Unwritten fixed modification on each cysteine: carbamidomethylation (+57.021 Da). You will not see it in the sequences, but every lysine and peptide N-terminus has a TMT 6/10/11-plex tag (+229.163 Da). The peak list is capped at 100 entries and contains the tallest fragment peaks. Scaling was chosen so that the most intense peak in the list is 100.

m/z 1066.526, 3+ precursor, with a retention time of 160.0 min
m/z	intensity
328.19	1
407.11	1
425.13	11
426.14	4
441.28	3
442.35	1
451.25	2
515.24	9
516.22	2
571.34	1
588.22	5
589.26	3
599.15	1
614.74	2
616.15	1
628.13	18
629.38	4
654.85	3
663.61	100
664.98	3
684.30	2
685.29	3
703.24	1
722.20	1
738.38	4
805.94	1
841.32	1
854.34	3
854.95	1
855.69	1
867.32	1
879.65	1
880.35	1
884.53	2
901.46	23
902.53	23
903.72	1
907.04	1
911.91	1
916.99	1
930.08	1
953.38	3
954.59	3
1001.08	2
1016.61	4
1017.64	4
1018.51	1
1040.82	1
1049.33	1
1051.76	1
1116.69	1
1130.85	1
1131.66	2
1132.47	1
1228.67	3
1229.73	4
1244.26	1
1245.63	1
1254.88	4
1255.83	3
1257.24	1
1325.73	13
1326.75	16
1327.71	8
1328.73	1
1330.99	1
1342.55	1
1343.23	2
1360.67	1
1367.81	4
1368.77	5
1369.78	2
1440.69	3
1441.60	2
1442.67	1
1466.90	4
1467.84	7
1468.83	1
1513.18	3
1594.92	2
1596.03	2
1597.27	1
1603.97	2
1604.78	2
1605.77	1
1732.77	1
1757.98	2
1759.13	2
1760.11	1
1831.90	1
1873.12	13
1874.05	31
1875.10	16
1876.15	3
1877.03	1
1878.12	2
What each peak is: 425.13 is y3; 426.14 is y3 isotope; 515.24 is b3; 516.22 is b3 isotope; 588.22 is y4; 628.13 is b9^2; 663.61 is y11^2; 685.29 is y5-H2O; 901.46 is y7; 1016.61 is y8; 1228.67 is y10; 1254.88 is b9; 1255.83 is b9 isotope; 1325.73 is y11; 1367.81 is b10; 1440.69 is y12; 1441.60 is y12 isotope; 1466.90 is b11; 1757.98 is b13; 1759.13 is b13 isotope; 1873.12 is b14
Best hit: GLDIPEVDWIVQYDPPDDPTDYIHR
Confidence: confident, 99%
Theoretical neutral mass: 3196.5556 Da | Bond coverage: 11 of 24 | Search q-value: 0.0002 | Taxon: Paratrimastix pyriformis | Neutral mass: 3196.556 Da | Order taken from the database: G1-D3, I4-W9, Q12-Y13, P16-D17, P19-D21, I23-R25

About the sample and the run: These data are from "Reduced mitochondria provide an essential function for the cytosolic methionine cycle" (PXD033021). Sample organism: Paratrimastix pyriformis. Experimental condition: material: cells; tmt channels: differential centrifugation subcellular fractions (LOPIT). The digest was prepared with trypsin. Setup: Orbitrap Fusion, CID. Fragment m/z values are accurate only to about 0.5.